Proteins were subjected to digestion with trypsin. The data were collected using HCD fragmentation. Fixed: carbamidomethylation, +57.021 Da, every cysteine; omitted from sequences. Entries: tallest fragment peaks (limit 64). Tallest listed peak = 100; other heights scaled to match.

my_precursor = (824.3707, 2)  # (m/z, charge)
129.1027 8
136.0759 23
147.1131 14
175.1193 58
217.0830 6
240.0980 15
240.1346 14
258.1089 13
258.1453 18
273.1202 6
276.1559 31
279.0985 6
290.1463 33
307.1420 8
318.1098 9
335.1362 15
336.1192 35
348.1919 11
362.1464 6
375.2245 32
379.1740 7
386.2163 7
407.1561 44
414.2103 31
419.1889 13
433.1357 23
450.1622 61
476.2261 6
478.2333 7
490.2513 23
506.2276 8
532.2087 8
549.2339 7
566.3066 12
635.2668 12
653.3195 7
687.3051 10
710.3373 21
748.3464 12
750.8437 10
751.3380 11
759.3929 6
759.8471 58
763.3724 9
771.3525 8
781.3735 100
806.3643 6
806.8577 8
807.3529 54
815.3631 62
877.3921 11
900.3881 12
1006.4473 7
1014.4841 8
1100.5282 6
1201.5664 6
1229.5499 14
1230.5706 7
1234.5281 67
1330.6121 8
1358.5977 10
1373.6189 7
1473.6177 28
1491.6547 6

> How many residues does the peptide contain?
13 amino acid residues.

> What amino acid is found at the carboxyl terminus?
That is arginine (R).

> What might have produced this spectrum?
#1 EQRPMEELSEEDR | 99%

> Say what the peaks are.
1234.53 = y10; 815.36 = prec-H2O²⁺; 175.12 = y1; 759.85 = y12²⁺; 290.15 = y2; 414.21 = b3; 1473.62 = b12; 240.10 = b2-H2O; 1229.55 = b10; 258.11 = b2; 419.19 = y3; 900.39 = b7; 748.35 = y6; 635.27 = y5; 751.34 = y12-NH3²⁺; 877.39 = y7; 687.31 = y11-NH3²⁺; 750.84 = y12-H2O²⁺; 1358.60 = b11; 771.35 = b6; 386.22 = a3; 273.12 = y2-NH3; 217.08 = internal SE

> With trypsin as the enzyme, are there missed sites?
It has none.

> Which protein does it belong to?
Formin-like protein 1 (FMNL1, O95466), residues 771 to 783.